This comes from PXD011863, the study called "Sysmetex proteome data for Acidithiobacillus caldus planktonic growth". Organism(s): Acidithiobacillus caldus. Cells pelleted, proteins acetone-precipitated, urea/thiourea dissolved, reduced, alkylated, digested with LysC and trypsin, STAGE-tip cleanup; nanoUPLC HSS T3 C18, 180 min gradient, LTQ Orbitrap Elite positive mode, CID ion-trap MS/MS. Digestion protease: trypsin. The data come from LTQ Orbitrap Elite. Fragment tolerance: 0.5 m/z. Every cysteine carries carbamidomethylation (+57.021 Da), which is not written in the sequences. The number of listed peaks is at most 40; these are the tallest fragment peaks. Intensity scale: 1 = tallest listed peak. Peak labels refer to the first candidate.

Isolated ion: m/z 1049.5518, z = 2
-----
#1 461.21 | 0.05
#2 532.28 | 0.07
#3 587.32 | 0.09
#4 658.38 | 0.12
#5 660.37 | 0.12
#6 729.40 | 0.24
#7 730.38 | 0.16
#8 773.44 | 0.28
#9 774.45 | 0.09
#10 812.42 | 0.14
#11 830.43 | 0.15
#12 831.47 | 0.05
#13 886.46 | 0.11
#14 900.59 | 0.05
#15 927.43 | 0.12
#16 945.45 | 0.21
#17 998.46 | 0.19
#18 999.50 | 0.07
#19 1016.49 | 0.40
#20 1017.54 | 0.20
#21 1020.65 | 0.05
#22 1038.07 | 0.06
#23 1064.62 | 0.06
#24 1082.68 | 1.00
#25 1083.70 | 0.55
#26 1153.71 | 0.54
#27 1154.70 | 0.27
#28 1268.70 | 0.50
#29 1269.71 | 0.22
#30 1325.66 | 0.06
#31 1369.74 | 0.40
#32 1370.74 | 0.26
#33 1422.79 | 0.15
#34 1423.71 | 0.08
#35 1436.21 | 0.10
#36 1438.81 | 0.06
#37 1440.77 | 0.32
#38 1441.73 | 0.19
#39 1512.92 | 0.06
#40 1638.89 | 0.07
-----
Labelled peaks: y5 461.21, y6 532.28, y7 660.37, y8 773.44, y9 886.46, y11 1082.68, y12 1153.71, y13 1268.70, y14 1369.74, y15 1440.77, b6 587.32, b7 658.38, b8 729.40, b9 830.43, b10 945.45, b11 1016.49, b14 1325.66, b15 1438.81, y11-18 1064.62, y15-18 1422.79, b9-18 812.42, b10-18 927.43, b11-18 998.46, y8 iso1 774.45, b9 iso1 831.47, b11 iso1 1017.54, y11 iso1 1083.70, y12 iso1 1154.70, y13 iso1 1269.71, y14 iso1 1370.74, y15-18 iso1 1423.71, y15 iso1 1441.73
Top hit: AIMEAAAATDAPVILQASAGAR
Confidence: confident
Modified residues: none
Elemental formula: C89H152N26O30S
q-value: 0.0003
From protein: Fructose-1,6-bisphosphate aldolase (BAE27_14750, A0A1E7YIX5)
Position in protein: 33-54
Precursor neutral mass: 2097.089 Da